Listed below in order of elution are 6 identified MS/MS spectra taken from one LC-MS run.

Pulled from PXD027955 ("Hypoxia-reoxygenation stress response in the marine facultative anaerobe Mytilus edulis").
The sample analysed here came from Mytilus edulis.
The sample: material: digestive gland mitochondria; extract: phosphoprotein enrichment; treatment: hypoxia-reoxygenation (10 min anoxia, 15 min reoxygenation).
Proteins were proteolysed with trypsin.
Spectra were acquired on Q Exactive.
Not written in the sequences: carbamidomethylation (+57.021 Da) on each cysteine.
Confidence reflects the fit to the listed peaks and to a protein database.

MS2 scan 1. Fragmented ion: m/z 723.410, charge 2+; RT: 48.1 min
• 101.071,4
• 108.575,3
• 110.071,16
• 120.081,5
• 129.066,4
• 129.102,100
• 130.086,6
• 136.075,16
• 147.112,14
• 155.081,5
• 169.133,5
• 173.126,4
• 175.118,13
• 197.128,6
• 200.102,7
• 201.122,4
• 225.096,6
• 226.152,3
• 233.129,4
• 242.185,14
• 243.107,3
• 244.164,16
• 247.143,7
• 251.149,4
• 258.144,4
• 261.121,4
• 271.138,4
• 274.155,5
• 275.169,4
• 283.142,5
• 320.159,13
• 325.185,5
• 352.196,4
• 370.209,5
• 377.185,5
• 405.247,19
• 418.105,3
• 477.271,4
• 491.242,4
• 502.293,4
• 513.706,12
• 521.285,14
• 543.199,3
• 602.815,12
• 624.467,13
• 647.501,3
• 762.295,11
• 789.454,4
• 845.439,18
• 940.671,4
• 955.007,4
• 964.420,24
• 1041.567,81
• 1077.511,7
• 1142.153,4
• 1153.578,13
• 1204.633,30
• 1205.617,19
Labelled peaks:
175.118 y1
845.439 y7
1041.567 y9
521.285 y9++
1204.633 y10
602.815 y10++
242.185 b2
405.247 b3
502.293 b4
101.071 immonium Q
136.075 immonium Y
Top candidate: LKYPVNQTVVER, probability 90%
Chemical formula: C65H108N18O19
Share of listed intensity explained: 35%

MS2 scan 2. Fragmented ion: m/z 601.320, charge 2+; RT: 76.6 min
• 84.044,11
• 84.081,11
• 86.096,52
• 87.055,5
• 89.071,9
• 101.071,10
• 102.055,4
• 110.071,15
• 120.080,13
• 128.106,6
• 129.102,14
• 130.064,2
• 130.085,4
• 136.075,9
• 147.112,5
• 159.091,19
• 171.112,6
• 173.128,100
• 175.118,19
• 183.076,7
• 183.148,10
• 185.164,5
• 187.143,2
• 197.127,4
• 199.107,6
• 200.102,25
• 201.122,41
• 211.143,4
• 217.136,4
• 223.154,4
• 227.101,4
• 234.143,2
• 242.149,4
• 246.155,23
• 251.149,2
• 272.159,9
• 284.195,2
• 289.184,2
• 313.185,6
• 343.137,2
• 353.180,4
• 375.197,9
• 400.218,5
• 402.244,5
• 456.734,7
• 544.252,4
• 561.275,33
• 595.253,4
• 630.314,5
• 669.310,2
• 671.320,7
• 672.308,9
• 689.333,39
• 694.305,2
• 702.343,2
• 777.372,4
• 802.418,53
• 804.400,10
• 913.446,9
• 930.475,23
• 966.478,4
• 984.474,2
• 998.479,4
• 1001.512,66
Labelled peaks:
175.118 y1
246.155 y2
375.197 y3
561.275 y4
689.333 y5
802.418 y6
930.475 y7
1001.512 y8
201.122 b2
272.159 b3
400.218 b4
544.252 y4-NH3
671.320 y5-H2O
672.308 y5-NH3
913.446 y7-NH3
456.734 y7-H2O++
173.128 a2
200.102 internal AQ
242.149 internal QL
313.185 internal IAQ
84.044 immonium E-H2O
86.096 immonium L/I
101.071 immonium Q
102.055 immonium E
159.091 immonium W
Top candidate: SIAQLQWEAR, probability 99%
Chemical formula: C53H84N16O16
Share of listed intensity explained: 73%

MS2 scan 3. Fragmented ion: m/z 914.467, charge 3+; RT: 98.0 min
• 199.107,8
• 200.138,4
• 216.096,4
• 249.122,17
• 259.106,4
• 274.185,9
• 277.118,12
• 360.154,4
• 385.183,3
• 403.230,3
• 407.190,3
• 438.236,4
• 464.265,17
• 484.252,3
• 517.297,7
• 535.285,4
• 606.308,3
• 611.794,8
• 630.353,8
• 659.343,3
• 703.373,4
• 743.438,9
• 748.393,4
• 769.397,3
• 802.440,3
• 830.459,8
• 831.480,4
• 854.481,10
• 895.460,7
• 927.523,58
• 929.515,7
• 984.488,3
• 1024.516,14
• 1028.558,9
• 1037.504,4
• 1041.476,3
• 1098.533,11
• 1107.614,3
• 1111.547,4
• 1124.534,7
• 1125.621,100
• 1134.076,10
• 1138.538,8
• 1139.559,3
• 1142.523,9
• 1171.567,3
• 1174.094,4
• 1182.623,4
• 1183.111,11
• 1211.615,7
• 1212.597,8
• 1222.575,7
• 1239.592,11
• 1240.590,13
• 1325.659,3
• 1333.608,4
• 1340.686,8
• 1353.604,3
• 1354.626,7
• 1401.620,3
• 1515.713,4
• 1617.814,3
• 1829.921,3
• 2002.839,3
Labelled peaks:
274.185 y2
403.230 y3
630.353 y5
743.438 y6
830.459 y7
927.523 y8
464.265 y8++
1028.558 y9
1125.621 y10
1829.921 y17
1134.076 y21++
1182.623 y22++
277.118 b2
1515.713 b14
1107.614 y10-H2O
1174.094 y22-NH3++
259.106 b2-H2O
360.154 b3-H2O
1111.547 b21-H2O++
249.122 a2
199.107 internal TP
216.096 internal NT
407.190 internal PPPD
438.236 internal PPDK
535.285 internal PPPDK
Top candidate: EFTPPPDKGGVFENTPTPSLQVEVR, probability 99%
Chemical formula: C123H189N31O40
Share of listed intensity explained: 58%

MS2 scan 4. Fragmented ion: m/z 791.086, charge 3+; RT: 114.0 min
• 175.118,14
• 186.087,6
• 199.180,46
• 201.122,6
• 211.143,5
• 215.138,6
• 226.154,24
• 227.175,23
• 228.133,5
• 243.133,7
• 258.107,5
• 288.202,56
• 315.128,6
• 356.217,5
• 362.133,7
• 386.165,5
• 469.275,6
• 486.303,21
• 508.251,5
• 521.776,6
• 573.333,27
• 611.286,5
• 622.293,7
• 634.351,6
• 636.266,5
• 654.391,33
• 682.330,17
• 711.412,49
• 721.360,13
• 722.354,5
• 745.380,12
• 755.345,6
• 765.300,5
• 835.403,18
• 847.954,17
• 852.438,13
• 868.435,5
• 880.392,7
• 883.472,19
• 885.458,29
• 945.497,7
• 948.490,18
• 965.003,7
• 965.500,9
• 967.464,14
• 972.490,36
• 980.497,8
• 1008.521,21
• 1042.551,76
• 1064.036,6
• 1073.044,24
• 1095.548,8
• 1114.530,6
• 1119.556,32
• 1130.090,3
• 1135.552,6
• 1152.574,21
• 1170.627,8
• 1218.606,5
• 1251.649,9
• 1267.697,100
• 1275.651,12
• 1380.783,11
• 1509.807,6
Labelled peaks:
175.118 y1
288.202 y2
573.333 y5
745.380 y7
945.497 y9
1042.551 y10
521.776 y10++
1267.697 y12
634.351 y12++
1380.783 y13
847.954 y16++
883.472 y17++
965.003 y18++
1008.521 y19++
1073.044 y20++
227.175 b2
356.217 b3
1064.036 y20-H2O++
199.180 a2
186.087 internal GQ
201.122 internal SL
211.143 internal LP
215.138 internal LE-CO
226.154 internal PK
243.133 internal LE
258.107 internal QE
315.128 internal GQE
386.165 internal AGQE
965.500 y18++ isotope
Top candidate: LLESYAGQELPKPSLGDLGDLR, probability 99%
Chemical formula: C105H171N27O35
Share of listed intensity explained: 56%

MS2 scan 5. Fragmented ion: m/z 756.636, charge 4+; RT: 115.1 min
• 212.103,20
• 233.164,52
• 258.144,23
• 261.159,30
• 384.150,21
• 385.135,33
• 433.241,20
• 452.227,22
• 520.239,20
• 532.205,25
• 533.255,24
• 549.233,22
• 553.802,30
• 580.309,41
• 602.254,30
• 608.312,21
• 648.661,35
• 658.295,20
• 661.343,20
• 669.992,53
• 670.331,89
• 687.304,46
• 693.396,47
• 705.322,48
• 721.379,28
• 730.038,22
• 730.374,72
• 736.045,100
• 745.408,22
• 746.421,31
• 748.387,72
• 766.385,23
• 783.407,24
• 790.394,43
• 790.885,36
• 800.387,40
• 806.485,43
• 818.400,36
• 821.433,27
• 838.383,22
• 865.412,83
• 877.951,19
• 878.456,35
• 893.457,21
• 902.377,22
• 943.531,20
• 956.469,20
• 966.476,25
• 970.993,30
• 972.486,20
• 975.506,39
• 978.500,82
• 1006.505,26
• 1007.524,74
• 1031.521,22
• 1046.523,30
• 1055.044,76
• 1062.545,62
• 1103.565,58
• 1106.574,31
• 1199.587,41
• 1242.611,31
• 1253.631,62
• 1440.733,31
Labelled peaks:
533.255 y4
661.343 y5
748.387 y6
975.506 y8
1062.545 y9
1199.587 y10
1440.733 y12
877.951 y15++
970.993 y16++
1006.505 y17++
1055.044 y18++
1103.565 y19++
736.045 y19+++
549.233 b5
705.322 b7
818.400 b8
258.144 y2-NH3
730.374 y6-H2O
1046.523 y18-NH3++
212.103 b2-H2O
384.150 b4-H2O
385.135 b4-NH3
532.205 b5-NH3
687.304 b7-H2O
800.387 b8-H2O
972.486 b18-H2O++
452.227 internal PPAW
878.456 y15++ isotope
Top candidate: QTGDFVGLPPAWNSLLQHSNISKEEQK, probability 99%
Chemical formula: C134H207N37O43
Share of listed intensity explained: 46%

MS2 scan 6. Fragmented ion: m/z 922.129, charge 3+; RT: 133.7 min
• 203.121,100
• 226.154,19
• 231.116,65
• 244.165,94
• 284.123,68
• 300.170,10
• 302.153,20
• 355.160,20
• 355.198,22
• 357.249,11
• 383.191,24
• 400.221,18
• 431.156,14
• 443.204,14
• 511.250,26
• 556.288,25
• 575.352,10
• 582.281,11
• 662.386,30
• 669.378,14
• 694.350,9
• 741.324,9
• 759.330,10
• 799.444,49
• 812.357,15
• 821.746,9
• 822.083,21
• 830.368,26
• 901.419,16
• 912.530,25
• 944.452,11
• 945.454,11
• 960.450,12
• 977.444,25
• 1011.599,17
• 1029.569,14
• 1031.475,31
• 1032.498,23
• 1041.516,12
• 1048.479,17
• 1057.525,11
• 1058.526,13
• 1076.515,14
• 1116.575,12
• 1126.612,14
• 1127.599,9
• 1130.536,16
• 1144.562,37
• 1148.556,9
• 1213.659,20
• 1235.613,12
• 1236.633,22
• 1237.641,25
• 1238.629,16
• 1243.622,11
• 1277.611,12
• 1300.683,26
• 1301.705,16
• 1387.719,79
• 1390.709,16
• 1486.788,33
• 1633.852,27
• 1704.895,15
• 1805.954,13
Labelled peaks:
244.165 y2
357.249 y3
575.352 y5
662.386 y6
799.444 y7
400.221 y7++
912.530 y8
1011.599 y9
1126.612 y10
1213.659 y11
1300.683 y12
1387.719 y13
1486.788 y14
1633.852 y15
1704.895 y16
1805.954 y17
821.746 y23+++
231.116 b2
302.153 b3
226.154 y2-H2O
1032.498 y19-NH3++
203.121 a2
284.123 internal PAD
355.160 internal APAD
383.191 internal PADV
443.204 internal HSFA
511.250 internal PADVQ
822.083 y23+++ isotope
Top candidate: MVAPADVQM[Oxidation]TAFVSSSDVLHSFALPK, probability 99%
Chemical formula: C123H194N30O38S2
Share of listed intensity explained: 61%